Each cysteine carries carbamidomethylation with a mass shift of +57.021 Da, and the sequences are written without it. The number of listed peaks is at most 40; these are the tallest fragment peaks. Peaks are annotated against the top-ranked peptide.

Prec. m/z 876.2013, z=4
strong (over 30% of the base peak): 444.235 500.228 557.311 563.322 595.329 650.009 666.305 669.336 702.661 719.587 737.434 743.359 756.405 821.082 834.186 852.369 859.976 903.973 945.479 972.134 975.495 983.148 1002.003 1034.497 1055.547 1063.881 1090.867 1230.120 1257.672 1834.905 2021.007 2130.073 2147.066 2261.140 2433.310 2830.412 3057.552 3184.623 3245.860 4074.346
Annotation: 975.495 y8, 1834.905 y15, 650.009 y16+++, 2147.066 y18, 557.311 b5, 2130.073 y18-NH3
Proposed peptide: MALIQLGSVEEAIQALIELHN[Deamidated]HDLGENHHLR [very low]; alternatively MALIQLGSVEEAIQALIELHNHDLGEN[Deamidated]HHLR [very low]
Neutral mass: 3500.776 Da

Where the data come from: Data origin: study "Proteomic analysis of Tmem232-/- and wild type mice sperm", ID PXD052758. The sample material stems from Mus musculus. Experimental condition: material: sperm from caudal epididymis; time: 8 weeks old; multiplexed genotypes: Tmem232 knockout and wild type. The peptides come from proteins digested with trypsin. Acquired on timsTOF Pro. Fragment m/z values are singly charged equivalents where a charge could be assigned, and as recorded otherwise.